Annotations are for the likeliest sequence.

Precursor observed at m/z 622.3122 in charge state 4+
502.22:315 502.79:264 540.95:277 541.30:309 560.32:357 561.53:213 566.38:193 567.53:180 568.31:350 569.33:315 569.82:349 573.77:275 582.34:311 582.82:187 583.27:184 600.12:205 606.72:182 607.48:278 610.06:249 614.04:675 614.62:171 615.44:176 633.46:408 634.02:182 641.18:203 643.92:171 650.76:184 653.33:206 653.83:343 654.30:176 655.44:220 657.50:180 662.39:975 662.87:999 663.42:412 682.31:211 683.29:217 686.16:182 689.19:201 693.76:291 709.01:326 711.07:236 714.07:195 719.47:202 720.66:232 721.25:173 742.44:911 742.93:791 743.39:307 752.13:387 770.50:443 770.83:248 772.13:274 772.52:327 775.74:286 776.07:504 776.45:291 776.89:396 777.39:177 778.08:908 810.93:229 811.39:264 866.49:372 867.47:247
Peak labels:
607.48,y2
634.02,y8++
662.39,y9++
742.44,y10++
810.93,y11++
566.38,b2
866.49,b4
776.45,b10++
867.47,b4 isotope
Best candidate: (+304.21)-FNWNHC(+57.02)GEMAPAC(+57.02)K(+304.21)R - 0.95
Precursor error: +5.4 ppm
Cleavages seen: 7 of 14
Species: Macaca mulatta
Neutral mass: 2485.220 Da
Residues the ladder does not order: F1-N2, W3-N4, E8-A10, P11-C13, K14-R15

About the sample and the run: Organism: Macaca mulatta. Seminal fluid proteins digested on S-Trap micro with trypsin, labelled with TMTpro 18-plex in two plexes with pooled references; 2D reversed-phase fractionation (20 fractions), 140-min LC, Orbitrap Fusion SPS-MS3. Sample conditions: run type: fraction series; material: seminal fluid; mixed conditions: pre-THC, moderate THC, heavy THC and post-discontinuation samples plus pooled reference. The protease used was trypsin. Instrument = Orbitrap Fusion. Fragments were measured at unit resolution, so match them within 0.5 m/z.